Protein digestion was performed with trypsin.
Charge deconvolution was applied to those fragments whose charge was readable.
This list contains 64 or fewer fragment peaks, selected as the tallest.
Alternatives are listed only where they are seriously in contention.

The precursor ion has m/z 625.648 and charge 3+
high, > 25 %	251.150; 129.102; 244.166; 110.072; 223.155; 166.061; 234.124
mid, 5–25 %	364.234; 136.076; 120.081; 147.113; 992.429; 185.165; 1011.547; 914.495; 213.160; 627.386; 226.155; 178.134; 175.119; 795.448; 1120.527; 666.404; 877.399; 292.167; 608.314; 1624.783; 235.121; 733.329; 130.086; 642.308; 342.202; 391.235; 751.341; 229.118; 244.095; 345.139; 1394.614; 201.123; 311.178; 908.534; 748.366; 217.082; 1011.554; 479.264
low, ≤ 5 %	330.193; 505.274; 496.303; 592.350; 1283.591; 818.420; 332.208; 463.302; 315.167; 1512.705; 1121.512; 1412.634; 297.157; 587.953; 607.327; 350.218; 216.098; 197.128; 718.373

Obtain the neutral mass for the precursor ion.
The m/z less the proton mass (1.00728), all multiplied by 3, is 1873.922 Da.

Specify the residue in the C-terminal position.
That is lysine (K).

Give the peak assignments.
m/z 147.113: y1 +K
m/z 244.166: y2 +P
m/z 391.235: y3 +F
m/z 505.274: y4 +N
m/z 748.366: y6 +NE
m/z 877.399: y7 +E
m/z 992.429: y8 +D
m/z 1120.527: y9 +K
m/z 1283.591: y10 +Y
m/z 1412.634: y11 +E
m/z 1624.783: y13 +LV
m/z 587.953: y14^3+ +H
m/z 251.150: b2 +LH
m/z 364.234: b3 +L
m/z 463.302: b4 +V
m/z 592.350: b5 +E
m/z 129.102: y1-18
m/z 130.086: y1-17
m/z 226.155: y2-18
m/z 1394.614: y11-18
m/z 223.155: a2
m/z 185.165: internal LV-28
m/z 201.123: internal VE-28
m/z 213.160: internal LV
m/z 216.098: internal EN-28
m/z 229.118: internal VE
m/z 244.095: internal EN
m/z 292.167: internal YK
m/z 342.202: internal LVE
m/z 350.218: internal HLV
m/z 479.264: internal HLVE
m/z 110.072: imm(H)
m/z 120.081: imm(F)
m/z 136.076: imm(Y)

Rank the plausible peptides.
1. LHLVEYKDENENFPK [99%]